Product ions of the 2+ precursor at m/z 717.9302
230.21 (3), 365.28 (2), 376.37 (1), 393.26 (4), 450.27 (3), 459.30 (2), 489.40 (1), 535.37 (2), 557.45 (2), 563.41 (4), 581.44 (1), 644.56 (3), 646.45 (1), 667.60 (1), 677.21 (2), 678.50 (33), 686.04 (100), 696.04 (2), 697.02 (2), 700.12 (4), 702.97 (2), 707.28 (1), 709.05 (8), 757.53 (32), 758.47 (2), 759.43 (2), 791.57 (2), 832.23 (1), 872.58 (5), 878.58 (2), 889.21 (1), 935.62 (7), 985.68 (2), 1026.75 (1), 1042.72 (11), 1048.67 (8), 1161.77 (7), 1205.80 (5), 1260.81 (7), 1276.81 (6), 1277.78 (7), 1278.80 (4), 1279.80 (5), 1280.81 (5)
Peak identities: b4 = 678.50; y7 = 757.53; y10 = 1042.72; b8 = 1048.67; p-H2O++ = 709.05; b9 = 1161.77; b7 = 935.62; b10 = 1260.81; y8 = 872.58; b3 = 563.41; b1 = 393.26; y6 = 644.56; b2 = 450.27; b5 = 791.57; b6 = 878.58; y9 = 985.68; y7 isotope = 758.47; a1 = 365.28
Best hit: [+229.1629]-YGLDLSGLLVR
Certainty: 0.99
Mods: a TMT 6/10/11-plex tag on the N-terminus
Elemental formula: C63[13C]4H112N15[15N]O18
Monoisotopic mass: 1433.8445 Da
Precursor mass error: +0.9 ppm
Explained intensity: 47%
Bond coverage: 10 of 10
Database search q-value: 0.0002
Protein: Regulator of G-protein signaling 12 (RGS12, O14924)
Protein positions: 1067-1077
Species: Homo sapiens
Order taken from the database: none

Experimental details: Organism: Homo sapiens. Experimental condition: run type: fraction series; strain: Jurkat; material: cells; health: T-cell acute lymphoblastic leukemia cell line; time: 4 hours; tmt channels: vehicle (DMSO) x3, ALV1 1 µM, ALV2 1 µM; fraction: 15. Digestion of the proteins employed trypsin. The fragmentation method was CID, and the measurements were made on Orbitrap Fusion Lumos. Expect fragment mass errors of up to 0.5 m/z.